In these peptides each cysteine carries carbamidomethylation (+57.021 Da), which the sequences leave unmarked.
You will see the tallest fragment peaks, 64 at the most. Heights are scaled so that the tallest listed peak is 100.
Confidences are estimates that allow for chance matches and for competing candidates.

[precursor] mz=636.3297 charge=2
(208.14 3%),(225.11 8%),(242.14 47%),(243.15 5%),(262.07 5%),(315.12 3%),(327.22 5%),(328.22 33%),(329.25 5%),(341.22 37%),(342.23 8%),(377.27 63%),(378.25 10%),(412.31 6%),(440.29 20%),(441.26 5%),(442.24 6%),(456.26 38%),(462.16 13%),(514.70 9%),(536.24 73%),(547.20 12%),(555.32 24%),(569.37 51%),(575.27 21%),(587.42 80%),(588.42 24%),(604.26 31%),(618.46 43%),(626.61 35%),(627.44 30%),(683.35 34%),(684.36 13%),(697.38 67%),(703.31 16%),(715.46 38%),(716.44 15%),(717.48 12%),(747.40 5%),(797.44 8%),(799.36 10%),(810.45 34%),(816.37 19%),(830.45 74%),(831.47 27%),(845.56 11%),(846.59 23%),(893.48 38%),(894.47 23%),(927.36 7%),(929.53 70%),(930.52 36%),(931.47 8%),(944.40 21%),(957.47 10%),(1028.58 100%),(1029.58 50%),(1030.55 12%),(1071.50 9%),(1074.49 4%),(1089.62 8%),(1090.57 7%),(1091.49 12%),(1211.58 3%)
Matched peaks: 328.22 -> y2 | 456.26 -> y3 | 569.37 -> y4 | 697.38 -> y5 | 810.45 -> y6 | 957.47 -> y7 | 1071.50 -> y8 | 536.24 -> y8^2+ | 315.12 -> b3 | 462.16 -> b4 | 575.27 -> b5 | 703.31 -> b6 | 816.37 -> b7 | 944.40 -> b8 | 1091.49 -> b9 | 799.36 -> b7-NH3 | 927.36 -> b8-NH3 | 1074.49 -> b9-NH3 | 547.20 -> a5
Top candidate: AENM[Oxidation]IQLQFR[Label:13C(6)]
Confidence: 0.99
Monoisotopic mass: 1270.6435 Da
Precursor error: +1.0 ppm
Matched intensity: 29%
Source protein: Interferon-induced GTP-binding protein Mx2 (MX2, P20592)
Position in protein: 564-573
Protein's organism: Homo sapiens
Neutral mass: 1270.645 Da
Order taken from the database: A1-E2

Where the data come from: Species of origin: Homo sapiens. Protein cleavage by trypsin. Spectra were acquired on LTQ Orbitrap Velos. Low-resolution MS/MS; allow 0.5 m/z on fragment masses.